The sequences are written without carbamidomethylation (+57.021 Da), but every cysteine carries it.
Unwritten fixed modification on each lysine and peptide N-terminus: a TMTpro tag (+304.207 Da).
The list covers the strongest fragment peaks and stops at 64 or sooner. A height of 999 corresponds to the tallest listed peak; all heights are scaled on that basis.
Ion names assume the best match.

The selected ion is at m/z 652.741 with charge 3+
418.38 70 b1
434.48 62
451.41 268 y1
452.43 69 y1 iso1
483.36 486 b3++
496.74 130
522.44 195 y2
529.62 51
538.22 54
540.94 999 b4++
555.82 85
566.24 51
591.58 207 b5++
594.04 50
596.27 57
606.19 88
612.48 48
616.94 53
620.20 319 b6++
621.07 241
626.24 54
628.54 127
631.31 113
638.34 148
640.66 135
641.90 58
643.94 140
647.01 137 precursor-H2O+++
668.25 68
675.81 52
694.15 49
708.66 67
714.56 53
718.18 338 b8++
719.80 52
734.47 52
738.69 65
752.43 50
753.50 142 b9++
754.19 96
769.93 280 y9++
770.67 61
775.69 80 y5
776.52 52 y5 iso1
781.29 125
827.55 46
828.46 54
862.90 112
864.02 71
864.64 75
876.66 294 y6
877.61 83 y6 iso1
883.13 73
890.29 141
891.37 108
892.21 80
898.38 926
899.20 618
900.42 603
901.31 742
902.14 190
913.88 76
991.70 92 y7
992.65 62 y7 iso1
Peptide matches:
1. IKDDTGPVAK, secure
Molecular formula: C69[13C]21H153N15[15N]6O25; Bonds covered: 7 of 9; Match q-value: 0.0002; Organism: Homo sapiens; Measured neutral mass: 1955.201 Da; Residues whose order the peaks leave open: K2-D3, P7-V8

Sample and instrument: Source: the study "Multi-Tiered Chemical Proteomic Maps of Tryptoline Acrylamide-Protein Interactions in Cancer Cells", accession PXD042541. The sample under study is from Homo sapiens. Human cancer cells treated with alkynylated stereoprobes; labelled proteins enriched and analysed by multiplexed chemoproteomic LC-MS/MS on Orbitrap Fusion/Eclipse. Sample conditions: strain: Ramos; material: cells. The proteins underwent trypsin digestion. Acquired with CID fragmentation. Fragment m/z values are accurate only to about 0.5.